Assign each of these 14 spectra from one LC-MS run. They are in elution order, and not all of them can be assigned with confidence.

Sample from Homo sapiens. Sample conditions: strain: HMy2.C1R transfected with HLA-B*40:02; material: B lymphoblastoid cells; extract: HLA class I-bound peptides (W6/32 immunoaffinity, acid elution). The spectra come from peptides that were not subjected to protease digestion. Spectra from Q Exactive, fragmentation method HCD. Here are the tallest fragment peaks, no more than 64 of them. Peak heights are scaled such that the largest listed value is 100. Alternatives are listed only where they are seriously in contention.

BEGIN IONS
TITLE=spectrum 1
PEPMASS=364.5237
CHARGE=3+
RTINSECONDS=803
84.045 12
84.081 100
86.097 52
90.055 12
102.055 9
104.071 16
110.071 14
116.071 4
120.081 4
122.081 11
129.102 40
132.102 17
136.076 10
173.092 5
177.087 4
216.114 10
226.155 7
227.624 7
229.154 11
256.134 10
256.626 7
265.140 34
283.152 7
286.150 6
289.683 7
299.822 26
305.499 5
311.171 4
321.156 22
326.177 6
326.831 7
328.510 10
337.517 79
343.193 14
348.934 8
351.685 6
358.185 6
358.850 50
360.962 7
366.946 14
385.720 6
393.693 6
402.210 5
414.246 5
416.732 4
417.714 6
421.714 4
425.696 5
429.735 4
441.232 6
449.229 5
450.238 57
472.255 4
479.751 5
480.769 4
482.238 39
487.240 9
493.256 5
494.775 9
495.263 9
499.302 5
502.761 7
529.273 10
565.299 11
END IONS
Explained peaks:
m/z 84.045: immonium E-H2O
m/z 84.081: immonium K-NH3
m/z 86.097: immonium L/I
m/z 102.055: immonium E
m/z 132.102: y1+
m/z 256.134: b4-H2O++
m/z 256.626: b4-NH3++
m/z 265.140: b4++
m/z 343.193: p-CH4SO+++
m/z 358.850: p-NH3+++
m/z 385.720: y7-CH4SO++
m/z 414.246: b3+
m/z 417.714: y7++
m/z 450.238: y8-CH4SO++
m/z 482.238: y8++
m/z 499.302: y5-CH4SO+
m/z 529.273: b4+
Peptide matches:
- KERDGM[+15.9949]RAI	0.80

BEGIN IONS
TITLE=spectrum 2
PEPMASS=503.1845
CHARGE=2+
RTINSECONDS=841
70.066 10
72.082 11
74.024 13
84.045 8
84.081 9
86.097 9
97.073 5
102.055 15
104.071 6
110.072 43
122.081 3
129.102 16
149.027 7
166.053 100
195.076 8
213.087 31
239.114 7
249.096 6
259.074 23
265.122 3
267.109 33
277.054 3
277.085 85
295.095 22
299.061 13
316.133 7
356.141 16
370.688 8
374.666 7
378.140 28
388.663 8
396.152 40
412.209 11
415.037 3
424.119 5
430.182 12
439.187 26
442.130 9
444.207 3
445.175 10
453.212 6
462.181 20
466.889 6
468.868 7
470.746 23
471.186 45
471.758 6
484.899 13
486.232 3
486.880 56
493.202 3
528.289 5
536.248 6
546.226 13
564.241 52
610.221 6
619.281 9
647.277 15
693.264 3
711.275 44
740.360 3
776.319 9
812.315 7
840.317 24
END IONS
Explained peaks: no ion series assigned
Peptide matches: no peptide assigned

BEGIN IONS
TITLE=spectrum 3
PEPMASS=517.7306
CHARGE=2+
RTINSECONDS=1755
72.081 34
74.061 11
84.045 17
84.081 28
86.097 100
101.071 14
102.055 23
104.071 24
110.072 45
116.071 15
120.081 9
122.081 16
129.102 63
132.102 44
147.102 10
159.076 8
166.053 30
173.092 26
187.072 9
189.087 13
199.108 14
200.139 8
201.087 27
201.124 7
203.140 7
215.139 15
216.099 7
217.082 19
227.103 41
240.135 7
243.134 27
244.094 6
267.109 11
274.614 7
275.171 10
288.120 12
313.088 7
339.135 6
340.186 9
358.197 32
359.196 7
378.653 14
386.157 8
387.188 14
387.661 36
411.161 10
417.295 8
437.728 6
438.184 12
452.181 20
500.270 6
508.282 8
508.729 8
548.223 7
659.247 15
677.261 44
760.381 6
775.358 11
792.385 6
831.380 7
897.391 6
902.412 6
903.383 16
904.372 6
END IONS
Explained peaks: no ion series assigned
Peptide matches: no peptide assigned

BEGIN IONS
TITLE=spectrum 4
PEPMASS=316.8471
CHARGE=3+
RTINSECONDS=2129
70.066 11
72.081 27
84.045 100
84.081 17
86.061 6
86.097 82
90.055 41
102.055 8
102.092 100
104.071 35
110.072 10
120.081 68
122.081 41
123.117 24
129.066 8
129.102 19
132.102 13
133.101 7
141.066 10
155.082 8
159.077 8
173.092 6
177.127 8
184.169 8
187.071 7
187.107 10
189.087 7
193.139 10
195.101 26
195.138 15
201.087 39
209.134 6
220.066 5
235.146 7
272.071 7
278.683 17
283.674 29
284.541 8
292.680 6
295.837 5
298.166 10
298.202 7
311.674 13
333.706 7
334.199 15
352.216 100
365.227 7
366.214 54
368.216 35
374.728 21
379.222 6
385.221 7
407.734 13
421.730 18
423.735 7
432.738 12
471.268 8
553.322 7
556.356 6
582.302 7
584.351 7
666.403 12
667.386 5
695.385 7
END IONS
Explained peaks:
m/z 84.045: immonium E-H2O
m/z 84.081: immonium K-NH3
m/z 86.097: immonium L/I
m/z 90.055: y1+
m/z 102.055: immonium E
m/z 120.081: immonium F
m/z 159.077: a2+
m/z 187.071: b2+
m/z 201.087: y2-NH3+
m/z 283.674: b5-H2O++
m/z 292.680: b5++
m/z 366.214: b6++
m/z 421.730: b7-NH3++
m/z 471.268: b4+
m/z 556.356: a5+
m/z 584.351: b5+
Peptide matches:
- GERKIFQA	0.85
Modifications: none
Calculated mass: 947.5189 Da
Precursor mass error: +0.6 ppm
Matched intensity: 39%
Backbone bonds with an ion: 5 of 7

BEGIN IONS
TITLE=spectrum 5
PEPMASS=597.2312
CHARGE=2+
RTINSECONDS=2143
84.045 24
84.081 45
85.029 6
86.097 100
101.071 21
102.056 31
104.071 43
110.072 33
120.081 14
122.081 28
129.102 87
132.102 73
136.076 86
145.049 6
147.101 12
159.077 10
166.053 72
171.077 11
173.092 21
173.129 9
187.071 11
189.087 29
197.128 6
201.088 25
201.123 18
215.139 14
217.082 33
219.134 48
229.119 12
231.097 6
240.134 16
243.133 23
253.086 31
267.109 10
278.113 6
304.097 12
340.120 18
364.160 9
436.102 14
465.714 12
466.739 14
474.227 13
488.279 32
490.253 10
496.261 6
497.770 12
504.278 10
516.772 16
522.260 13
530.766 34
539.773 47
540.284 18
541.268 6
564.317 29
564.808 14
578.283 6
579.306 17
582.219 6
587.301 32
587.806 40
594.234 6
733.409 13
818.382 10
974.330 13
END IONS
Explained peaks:
m/z 84.045: immonium Q-NH3
m/z 101.071: immonium Q
m/z 102.056: y1-CH4SO+
m/z 136.076: immonium Y
m/z 166.053: y1+
m/z 189.087: y2-CH4SO+
m/z 253.086: y2+
m/z 278.113: b3+
m/z 340.120: y3+
m/z 582.219: y6+
m/z 594.234: b7-H2O+
Peptide matches:
- GGYGGGYGGQSSM[+15.9949]	0.85
Modifications: oxidation on M13
Calculated mass: 1192.4455 Da
Precursor mass error: +2.0 ppm
Matched intensity: 22%
Backbone bonds with an ion: 5 of 12

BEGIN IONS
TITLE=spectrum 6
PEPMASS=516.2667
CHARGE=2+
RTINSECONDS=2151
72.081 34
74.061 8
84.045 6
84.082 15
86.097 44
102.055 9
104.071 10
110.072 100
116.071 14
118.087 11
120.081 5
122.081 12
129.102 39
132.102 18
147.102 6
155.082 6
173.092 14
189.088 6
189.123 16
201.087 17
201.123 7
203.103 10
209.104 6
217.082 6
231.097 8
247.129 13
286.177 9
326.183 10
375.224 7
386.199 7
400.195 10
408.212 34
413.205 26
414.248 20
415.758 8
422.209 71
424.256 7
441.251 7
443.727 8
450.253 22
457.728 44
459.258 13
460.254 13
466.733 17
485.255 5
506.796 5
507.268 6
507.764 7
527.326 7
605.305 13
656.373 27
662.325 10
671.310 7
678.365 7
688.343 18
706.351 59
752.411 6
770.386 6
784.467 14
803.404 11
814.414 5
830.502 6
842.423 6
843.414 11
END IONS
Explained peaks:
m/z 72.081: immonium V
m/z 74.061: immonium T
m/z 84.045: immonium E-H2O
m/z 102.055: immonium E
m/z 110.072: immonium H
m/z 118.087: y1+
m/z 120.081: immonium F
m/z 155.082: int(TA-H2O)
m/z 173.092: int(TA)
m/z 189.123: y2+
m/z 203.103: int(ET-CO)
m/z 209.104: int(HA)
m/z 231.097: int(ET)
m/z 326.183: y3+
m/z 413.205: b7-H2O++
m/z 422.209: b7++
m/z 457.728: b8++
m/z 507.268: p-H2O++
m/z 605.305: b5+
m/z 688.343: b6-H2O+
m/z 706.351: b6+
m/z 843.414: b7+
Peptide matches:
- RETAFTHAV	0.80

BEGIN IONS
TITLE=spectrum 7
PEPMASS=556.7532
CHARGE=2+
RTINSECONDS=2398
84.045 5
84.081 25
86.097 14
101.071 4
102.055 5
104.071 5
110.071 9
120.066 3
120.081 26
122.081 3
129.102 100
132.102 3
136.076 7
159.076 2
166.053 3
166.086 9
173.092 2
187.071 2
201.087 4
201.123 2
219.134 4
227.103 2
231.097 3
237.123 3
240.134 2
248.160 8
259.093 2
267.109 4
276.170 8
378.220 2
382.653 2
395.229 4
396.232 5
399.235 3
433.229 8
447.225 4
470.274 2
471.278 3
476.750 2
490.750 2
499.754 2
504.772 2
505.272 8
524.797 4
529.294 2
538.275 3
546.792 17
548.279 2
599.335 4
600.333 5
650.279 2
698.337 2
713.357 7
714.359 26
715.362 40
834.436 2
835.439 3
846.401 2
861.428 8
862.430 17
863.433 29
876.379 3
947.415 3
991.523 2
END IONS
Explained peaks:
m/z 84.045: immonium E-H2O
m/z 84.081: immonium K-NH3
m/z 102.055: immonium E
m/z 120.081: immonium F
m/z 166.086: y1+
m/z 237.123: y2+
m/z 240.134: b2-H2O+
m/z 650.279: b6+
m/z 876.379: b8+
m/z 947.415: b9+
Peptide matches:
- KEGTM[+15.9949]SPEAF	0.30

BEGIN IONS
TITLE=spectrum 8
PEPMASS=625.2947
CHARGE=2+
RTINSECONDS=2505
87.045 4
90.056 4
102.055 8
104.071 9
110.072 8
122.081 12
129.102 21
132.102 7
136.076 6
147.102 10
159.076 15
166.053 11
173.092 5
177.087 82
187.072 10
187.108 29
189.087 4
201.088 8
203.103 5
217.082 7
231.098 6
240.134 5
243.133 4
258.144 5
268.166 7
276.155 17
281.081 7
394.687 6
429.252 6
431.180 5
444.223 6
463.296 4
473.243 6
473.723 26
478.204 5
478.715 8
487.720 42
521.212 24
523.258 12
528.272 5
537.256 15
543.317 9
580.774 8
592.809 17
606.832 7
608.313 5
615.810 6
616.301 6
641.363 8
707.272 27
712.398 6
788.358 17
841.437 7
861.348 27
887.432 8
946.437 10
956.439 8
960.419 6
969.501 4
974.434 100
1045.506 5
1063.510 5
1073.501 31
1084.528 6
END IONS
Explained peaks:
m/z 90.056: y1+
m/z 102.055: immonium E
m/z 110.072: immonium H
m/z 159.076: a2+
m/z 177.087: y2+
m/z 187.072: b2+
m/z 187.108: int(VS)
m/z 258.144: y3-H2O+
m/z 268.166: int(PGL)
m/z 276.155: y3+
m/z 431.180: b10++
m/z 478.204: b5+
m/z 478.715: b11-H2O++
m/z 487.720: b11++
m/z 521.212: int(PGHGGD)
m/z 523.258: y12-H2O++
m/z 537.256: b12++
m/z 543.317: y6+
m/z 580.774: b13++
m/z 707.272: b8+
m/z 861.348: b10+
m/z 946.437: a11+
m/z 974.434: b11+
m/z 1045.506: y12-H2O+
m/z 1063.510: y12+
m/z 1073.501: b12+
Peptide matches:
- GEPGHGGDPGLVSA	0.98
Modifications: none
Calculated mass: 1248.5735 Da
Precursor mass error: +1.1 ppm
Matched intensity: 63%
Backbone bonds with an ion: 7 of 13
Likely also present: REIEIAEQDM[+15.9949]/2 at m/z 625.29, with y1+ 166.053, y2+ 281.081, b5+ 641.363, b6+ 712.398, b7+ 841.437, b8+ 969.501, b9+ 1084.528

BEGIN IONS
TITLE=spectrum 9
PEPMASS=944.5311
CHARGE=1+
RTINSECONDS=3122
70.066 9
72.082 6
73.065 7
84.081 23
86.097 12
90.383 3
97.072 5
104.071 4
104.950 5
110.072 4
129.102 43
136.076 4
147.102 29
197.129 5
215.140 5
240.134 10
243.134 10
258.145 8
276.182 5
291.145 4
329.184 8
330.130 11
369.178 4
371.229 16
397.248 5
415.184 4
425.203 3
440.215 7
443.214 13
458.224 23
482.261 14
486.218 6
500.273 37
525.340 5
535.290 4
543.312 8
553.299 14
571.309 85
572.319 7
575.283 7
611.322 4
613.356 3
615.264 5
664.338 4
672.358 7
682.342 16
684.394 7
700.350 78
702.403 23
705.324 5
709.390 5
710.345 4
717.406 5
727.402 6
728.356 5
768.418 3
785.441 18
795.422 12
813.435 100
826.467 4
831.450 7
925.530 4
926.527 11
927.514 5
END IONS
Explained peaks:
m/z 84.081: immonium K-NH3
m/z 86.097: immonium L/I
m/z 215.140: a2+
m/z 240.134: int(EK-H2O)
m/z 243.134: b2+
m/z 258.145: int(EK)
m/z 329.184: int(KEA)
m/z 330.130: int(EAE)
m/z 371.229: b3+
m/z 443.214: int(EAEI)
m/z 458.224: int(EKEA)
m/z 482.261: b4-H2O+
m/z 500.273: b4+
m/z 543.312: a5+
m/z 553.299: b5-H2O+
m/z 571.309: b5+
m/z 672.358: a6+
m/z 682.342: b6-H2O+
m/z 684.394: y6-H2O+
m/z 700.350: b6+
m/z 702.403: y6+
m/z 785.441: a7+
m/z 795.422: b7-H2O+
m/z 813.435: b7+
m/z 831.450: y7+
m/z 926.527: p-H2O+
Peptide matches:
- IEKEAEIL	0.95
Modifications: none
Calculated mass: 943.5226 Da
Precursor mass error: +1.3 ppm
Matched intensity: 70%
Backbone bonds with an ion: 7 of 7

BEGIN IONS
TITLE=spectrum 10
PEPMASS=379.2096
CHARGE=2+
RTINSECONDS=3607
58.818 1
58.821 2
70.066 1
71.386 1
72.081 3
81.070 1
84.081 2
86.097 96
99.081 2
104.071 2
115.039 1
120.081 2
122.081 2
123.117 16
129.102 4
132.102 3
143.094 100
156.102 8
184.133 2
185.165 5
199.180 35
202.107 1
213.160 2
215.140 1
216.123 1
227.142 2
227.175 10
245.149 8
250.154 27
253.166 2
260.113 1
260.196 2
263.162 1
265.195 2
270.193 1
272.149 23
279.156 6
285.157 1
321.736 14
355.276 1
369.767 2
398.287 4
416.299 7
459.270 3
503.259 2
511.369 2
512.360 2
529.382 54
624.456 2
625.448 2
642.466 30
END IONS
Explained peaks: no ion series assigned
Peptide matches: unassigned

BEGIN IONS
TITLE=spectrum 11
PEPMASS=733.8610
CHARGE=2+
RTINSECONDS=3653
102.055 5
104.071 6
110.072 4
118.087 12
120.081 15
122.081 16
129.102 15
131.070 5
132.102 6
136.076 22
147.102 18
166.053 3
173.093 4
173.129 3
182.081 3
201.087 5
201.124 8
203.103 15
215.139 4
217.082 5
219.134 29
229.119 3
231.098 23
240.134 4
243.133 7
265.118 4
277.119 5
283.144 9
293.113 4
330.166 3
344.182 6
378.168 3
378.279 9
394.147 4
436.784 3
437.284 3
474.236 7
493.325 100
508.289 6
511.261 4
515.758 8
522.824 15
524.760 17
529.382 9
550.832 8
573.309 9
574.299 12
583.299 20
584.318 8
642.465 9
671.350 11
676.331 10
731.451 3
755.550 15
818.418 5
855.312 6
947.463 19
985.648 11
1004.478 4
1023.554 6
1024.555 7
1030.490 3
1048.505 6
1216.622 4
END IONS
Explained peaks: no ion series assigned
Peptide matches: no peptide assigned

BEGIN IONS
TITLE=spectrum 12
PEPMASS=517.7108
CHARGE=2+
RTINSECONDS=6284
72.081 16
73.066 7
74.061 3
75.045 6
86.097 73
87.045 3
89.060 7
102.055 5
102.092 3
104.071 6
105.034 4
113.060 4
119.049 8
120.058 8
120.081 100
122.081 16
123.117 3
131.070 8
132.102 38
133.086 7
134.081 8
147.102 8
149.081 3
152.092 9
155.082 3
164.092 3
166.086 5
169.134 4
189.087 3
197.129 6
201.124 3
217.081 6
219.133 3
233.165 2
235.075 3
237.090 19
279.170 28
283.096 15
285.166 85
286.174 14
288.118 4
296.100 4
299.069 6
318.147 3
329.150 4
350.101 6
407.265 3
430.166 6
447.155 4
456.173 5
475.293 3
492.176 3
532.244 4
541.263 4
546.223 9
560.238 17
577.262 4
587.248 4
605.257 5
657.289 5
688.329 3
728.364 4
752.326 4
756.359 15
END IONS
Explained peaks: no ion series assigned
Peptide matches: none found

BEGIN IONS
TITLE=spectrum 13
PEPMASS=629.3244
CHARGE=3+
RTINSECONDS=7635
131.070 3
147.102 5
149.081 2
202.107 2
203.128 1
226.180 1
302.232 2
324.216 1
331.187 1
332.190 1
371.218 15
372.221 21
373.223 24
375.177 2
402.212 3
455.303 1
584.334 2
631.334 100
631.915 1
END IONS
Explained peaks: no ion series assigned
Peptide matches: unknown

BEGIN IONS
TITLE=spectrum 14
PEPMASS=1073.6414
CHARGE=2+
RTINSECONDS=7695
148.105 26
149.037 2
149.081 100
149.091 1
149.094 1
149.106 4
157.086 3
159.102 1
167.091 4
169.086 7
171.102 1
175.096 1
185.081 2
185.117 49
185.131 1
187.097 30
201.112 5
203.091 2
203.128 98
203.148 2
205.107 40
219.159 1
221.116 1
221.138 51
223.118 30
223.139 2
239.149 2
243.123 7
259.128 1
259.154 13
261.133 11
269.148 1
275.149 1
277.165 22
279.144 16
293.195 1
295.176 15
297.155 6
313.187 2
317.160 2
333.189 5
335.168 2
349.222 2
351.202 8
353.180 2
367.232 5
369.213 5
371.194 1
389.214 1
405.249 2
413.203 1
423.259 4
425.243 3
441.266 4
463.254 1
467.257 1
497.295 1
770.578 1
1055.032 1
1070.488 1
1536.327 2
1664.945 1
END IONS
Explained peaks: no ion series assigned
Peptide matches: no reliable match